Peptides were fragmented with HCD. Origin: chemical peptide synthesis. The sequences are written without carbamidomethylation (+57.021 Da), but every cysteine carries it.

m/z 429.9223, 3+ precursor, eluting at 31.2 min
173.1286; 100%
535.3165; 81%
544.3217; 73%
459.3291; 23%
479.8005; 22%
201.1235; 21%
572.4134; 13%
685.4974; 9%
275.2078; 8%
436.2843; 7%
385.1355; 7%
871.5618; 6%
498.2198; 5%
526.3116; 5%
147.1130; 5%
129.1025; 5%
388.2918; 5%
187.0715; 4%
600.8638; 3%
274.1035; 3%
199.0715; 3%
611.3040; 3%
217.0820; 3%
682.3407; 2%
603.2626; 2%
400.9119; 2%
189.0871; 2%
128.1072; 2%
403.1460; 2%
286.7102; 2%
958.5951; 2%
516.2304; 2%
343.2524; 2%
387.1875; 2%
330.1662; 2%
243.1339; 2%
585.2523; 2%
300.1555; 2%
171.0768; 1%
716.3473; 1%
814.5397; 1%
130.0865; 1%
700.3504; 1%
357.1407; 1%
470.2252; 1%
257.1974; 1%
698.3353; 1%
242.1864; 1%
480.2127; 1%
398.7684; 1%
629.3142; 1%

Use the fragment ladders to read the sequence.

The uncharged mass of the precursor at m/z 429.9223 (3+) is 1286.745 Da.

y-ion series, C-terminus onward, starting at 19.018 (water plus a proton):
y1 147.1130: +128.0952 = K
y2 275.2078: +128.0948 = K
y3 388.2918: +113.0840 = L/I
y4 459.3291: +71.0373 = A
y5 572.4134: +113.0843 = L/I
y6 685.4974: +113.0840 = L/I
y7 814.5397: +129.0423 = E
y8 871.5618: +57.0221 = G
y9 958.5951: +87.0333 = S
End of the y ladder to MH+: 329.16 = a gap, not read here

b ladder, read from the N-terminal end, beginning with a proton (1.007):
b2 201.1235: +200.1162 = a gap consistent with L/I + S, or T + V
b3 330.1662: +129.0427 = E
b 603.2626: +273.0964 = a gap consistent with C(+57.02) + L/I, or S + W
b 716.3473: +113.0847 = L/I

That gives (200.1162 Da)ESGELLALKK; these steps do not settle the rest. L stands for leucine or isoleucine, which have the same mass.

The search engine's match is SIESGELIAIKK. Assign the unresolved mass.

200.1162 = SI (calculated 200.116)
Peptide mass: 1286.745 Da (calculated).

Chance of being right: 0.99
Peaks accounted for:
129.1025  y1-H2O
130.0865  y1-NH3
147.1130  y1
173.1286  a2
187.0715  internal GE
189.0871  internal ES-CO
199.0715  internal ES-H2O
201.1235  b2
217.0820  internal ES
242.1864  internal IK
243.1339  internal IE
257.1974  y2-H2O
274.1035  internal ESG
275.2078  y2
286.7102  y5^2
300.1555  internal GEL
330.1662  b3
343.2524  y6^2
387.1875  internal IESG
388.2918  y3
398.7684  y7-H2O^2
400.9119  y11^3
403.1460  internal ESGE
436.2843  y8^2
459.3291  y4
479.8005  y9^2
535.3165  y10-H2O^2
544.3217  y10^2
572.4134  y5
585.2523  b6-H2O
600.8638  y11^2
603.2626  b6
685.4974  y6
698.3353  b7-H2O
716.3473  b7
814.5397  y7
871.5618  y8
958.5951  y9